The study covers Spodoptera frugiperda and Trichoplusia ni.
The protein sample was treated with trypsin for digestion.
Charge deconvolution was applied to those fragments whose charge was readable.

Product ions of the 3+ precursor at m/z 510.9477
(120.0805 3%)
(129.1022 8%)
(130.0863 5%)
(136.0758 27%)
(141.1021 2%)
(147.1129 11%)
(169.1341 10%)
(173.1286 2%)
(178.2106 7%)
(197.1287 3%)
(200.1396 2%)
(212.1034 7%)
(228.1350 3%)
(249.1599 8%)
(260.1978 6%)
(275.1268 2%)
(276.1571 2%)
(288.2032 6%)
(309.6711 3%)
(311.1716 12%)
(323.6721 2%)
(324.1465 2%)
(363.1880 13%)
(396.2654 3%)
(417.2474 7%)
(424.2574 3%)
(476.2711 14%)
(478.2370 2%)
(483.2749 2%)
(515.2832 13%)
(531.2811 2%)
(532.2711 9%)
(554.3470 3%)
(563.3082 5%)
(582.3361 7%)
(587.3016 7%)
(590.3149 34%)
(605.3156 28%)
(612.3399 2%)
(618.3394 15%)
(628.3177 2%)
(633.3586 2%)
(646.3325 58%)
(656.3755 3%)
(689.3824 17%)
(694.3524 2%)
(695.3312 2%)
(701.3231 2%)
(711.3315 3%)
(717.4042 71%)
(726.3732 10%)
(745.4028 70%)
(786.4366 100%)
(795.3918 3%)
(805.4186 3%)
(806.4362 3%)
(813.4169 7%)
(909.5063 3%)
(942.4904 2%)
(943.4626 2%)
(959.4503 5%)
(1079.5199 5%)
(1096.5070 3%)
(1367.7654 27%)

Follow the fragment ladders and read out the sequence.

Converting the precursor at m/z 510.9477 (3+) to neutral mass gives 1529.821 Da.

Take water plus a proton (19.018) as the start and read the y series from the C-terminus:
y1 147.1129: +128.0951 = K
y2 276.1571: +129.0442 = E
y3 363.1880: +87.0309 = S
y4 476.2711: +113.0831 = L/I
y5 590.3149: +114.0438 = N
y6 689.3824: +99.0675 = V
y7 786.4366: +97.0542 = P
y? 1367.7654: +581.3288 = residues left unassigned
How far from the last y ion to MH+? 163.06 = Y

The b ions, taken from the N-terminus, build up from a proton (1.007):
b? 478.2370: +477.2297 = residues left unassigned
b? 646.3325: +168.0955 = a gap, perhaps A + P
b? 745.4028: +99.0703 = V

Across the two ladders, b 478.2370 to the complement of y 1367.7654: 314.17 = a gap, perhaps K + W

From these steps alone: Y<gap 314.17><gap 168.0955>VPVNLSEK. Any L could be I.

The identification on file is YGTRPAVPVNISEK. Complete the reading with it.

The gap of 314.17 is GTR, calculated 314.170.
The gap of 168.0955 is PA, calculated 168.090.
The peptide's calculated mass is 1529.820 Da.

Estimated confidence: confident
Fragment matches:
  147.1129 y1
  276.1571 y2
  363.1880 y3
  476.2711 y4
  590.3149 y5
  689.3824 y6
  786.4366 y7
  1367.7654 y13
  478.2370 b4
  646.3325 b6
  323.6721 b6^2
  745.4028 b7
  129.1022 y1-H2O
  130.0863 y1-NH3
  628.3177 b6-H2O
  618.3394 a6
  717.4042 a7
  169.1341 int VP-CO
  197.1287 int VP
  200.1396 int NI-CO
  228.1350 int NI
  311.1716 int PVN
  424.2574 int PVNI
  136.0758 imm. Y